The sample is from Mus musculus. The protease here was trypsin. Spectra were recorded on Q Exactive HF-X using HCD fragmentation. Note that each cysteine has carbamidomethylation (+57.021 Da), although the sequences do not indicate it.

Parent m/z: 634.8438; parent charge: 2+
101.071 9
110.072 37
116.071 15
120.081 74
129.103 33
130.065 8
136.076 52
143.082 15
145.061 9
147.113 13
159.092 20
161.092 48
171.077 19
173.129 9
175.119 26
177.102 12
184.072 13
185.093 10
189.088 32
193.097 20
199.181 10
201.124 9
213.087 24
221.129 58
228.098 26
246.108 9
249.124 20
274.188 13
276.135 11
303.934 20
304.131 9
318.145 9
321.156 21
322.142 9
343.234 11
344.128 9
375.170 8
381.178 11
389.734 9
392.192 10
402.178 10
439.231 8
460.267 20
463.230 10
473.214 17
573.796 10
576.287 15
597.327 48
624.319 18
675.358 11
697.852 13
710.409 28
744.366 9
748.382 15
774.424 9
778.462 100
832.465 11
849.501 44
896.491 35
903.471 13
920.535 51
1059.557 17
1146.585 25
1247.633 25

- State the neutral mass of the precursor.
  1267.673 Da = 2 × (m/z − 1.00728).

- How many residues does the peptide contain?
  The peptide is 12 residues long.

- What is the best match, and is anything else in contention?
  GSGFAAPFFIVR [99%]

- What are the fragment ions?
  120.081  imm. F
145.061  b2
175.119  y1
184.072  b3-H2O
274.188  y2
276.135  int. GFA
389.734  y6^2
402.178  b5-H2O
473.214  b6-H2O
597.327  y11-H2O^2
778.462  y6
832.465  y7-NH3
849.501  y7
920.535  y8

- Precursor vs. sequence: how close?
  Theoretical m/z 634.8429; mass error +1.3 ppm.

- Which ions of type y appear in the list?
  y1, y2, y6, y7 and y8.